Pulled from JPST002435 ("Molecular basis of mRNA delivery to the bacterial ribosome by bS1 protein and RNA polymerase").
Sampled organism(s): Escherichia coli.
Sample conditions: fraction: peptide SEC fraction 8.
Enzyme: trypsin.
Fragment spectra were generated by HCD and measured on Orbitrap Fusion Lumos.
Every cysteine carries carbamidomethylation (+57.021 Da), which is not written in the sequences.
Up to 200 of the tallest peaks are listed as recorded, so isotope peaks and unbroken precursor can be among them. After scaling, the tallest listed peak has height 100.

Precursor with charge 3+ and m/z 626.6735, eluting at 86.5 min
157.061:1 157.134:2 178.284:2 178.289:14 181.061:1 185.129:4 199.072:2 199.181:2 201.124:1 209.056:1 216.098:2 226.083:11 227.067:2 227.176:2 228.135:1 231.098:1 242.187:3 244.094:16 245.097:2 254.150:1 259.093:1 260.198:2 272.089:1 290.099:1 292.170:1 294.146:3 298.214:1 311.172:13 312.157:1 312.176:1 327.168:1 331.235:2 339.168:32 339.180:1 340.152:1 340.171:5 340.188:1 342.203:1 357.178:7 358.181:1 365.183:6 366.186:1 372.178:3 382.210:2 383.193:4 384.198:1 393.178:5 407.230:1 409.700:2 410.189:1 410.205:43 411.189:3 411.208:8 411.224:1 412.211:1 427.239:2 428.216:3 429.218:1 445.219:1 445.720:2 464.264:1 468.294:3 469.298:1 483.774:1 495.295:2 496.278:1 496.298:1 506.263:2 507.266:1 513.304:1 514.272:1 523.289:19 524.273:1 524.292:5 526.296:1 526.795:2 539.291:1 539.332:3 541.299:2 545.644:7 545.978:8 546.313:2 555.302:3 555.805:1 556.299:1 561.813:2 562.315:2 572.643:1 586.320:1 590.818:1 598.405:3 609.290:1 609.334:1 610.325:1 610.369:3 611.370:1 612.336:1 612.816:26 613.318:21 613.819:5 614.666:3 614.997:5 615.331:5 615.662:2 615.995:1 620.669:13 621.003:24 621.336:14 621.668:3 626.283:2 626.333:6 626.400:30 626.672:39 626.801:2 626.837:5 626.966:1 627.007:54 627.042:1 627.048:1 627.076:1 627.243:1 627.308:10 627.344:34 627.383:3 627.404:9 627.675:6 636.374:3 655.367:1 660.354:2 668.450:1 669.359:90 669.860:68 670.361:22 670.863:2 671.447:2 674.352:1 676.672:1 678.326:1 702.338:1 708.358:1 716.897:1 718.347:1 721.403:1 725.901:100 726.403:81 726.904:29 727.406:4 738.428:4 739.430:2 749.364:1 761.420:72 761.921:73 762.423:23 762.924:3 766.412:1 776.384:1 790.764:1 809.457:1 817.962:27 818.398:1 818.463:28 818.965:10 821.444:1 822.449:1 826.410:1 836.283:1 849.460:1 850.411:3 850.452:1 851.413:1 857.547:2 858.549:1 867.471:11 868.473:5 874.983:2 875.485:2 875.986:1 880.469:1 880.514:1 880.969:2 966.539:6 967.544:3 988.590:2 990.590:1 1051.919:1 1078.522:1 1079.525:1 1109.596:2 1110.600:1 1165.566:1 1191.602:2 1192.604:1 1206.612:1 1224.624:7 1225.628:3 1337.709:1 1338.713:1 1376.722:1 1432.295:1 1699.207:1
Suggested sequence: ENLALLDE(+14.02)VEQAAHALK
Conf.: 90%
PTMs: methylation on E8 | Explained intensity: 77% | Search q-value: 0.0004 | Protein match: UPF0231 protein YacL (yacL, P0A8E6) | Protein's organism: Escherichia coli | Neutral mass: 1876.999 Da
Explained peaks: y2 at 260.198; y3 at 331.235; y4 at 468.294; y5 at 539.332; y6 at 610.369; y7 at 738.428; y8 at 867.471; y9 at 966.539; y9++ at 483.774; y10 at 1109.596; y10++ at 555.302; y11 at 1224.624; y11++ at 612.816; y12 at 1337.709; y12++ at 669.359; y13++ at 725.901; y14++ at 761.420; y15++ at 817.962; y15+++ at 545.644; y16++ at 874.983; b2 at 244.094; b3 at 357.178; b4 at 428.216; b5 at 541.299; y2-H2O at 242.187; y7-NH3 at 721.403; y8-H2O at 849.460; y8-NH3 at 850.452; y11-H2O at 1206.612; y12-H2O++ at 660.354; y13-H2O++ at 716.897; b2-H2O at 226.083; b2-NH3 at 227.067; b3-H2O at 339.168; b3-NH3 at 340.152; b4-H2O at 410.205; b4-NH3 at 411.189; b5-H2O at 523.289; b5-NH3 at 524.273; b6-H2O at 636.374; a2 at 216.098; a5 at 513.304; precursor-H2O+++ at 620.669; precursor-NH3+++ at 621.003; precursor+++ at 626.672; internal LA-CO at 157.134; internal LA at 185.129; internal LL-CO at 199.181; internal LL at 227.176; internal NL at 228.135; internal DE(+14.02)-CO at 231.098; internal DE(+14.02) at 259.093; internal LAL at 298.214; internal LLD at 342.203; internal LDE(+14.02) at 372.178; b2 13C at 245.097; b3-H2O 13C at 340.171; b3 13C at 358.181; b4-H2O 13C at 411.208; b4-H2O 13C2 at 412.211; b4 13C at 429.218; y4 13C at 469.298; b5-H2O 13C at 524.292; y15+++ 13C at 545.978; y15+++ 13C2 at 546.313; y10++ 13C at 555.805; y6 13C at 611.370; y11++ 13C at 613.318; y11++ 13C2 at 613.819; precursor-NH3+++ 13C at 621.336; precursor-NH3+++ 13C2 at 621.668; y12++ 13C at 669.860; y12++ 13C2 at 670.361; y12++ 13C3 at 670.863; y13++ 13C at 726.403; y13++ 13C2 at 726.904; y13++ 13C3 at 727.406; y7 13C at 739.430; y14++ 13C at 761.921; y14++ 13C2 at 762.423; y14++ 13C3 at 762.924; y15++ 13C at 818.463; y15++ 13C2 at 818.965; y8 13C at 868.473; y16++ 13C at 875.485; y16++ 13C2 at 875.986; y9 13C at 967.544; y10 13C at 1110.600; y11 13C at 1225.628; y12 13C at 1338.713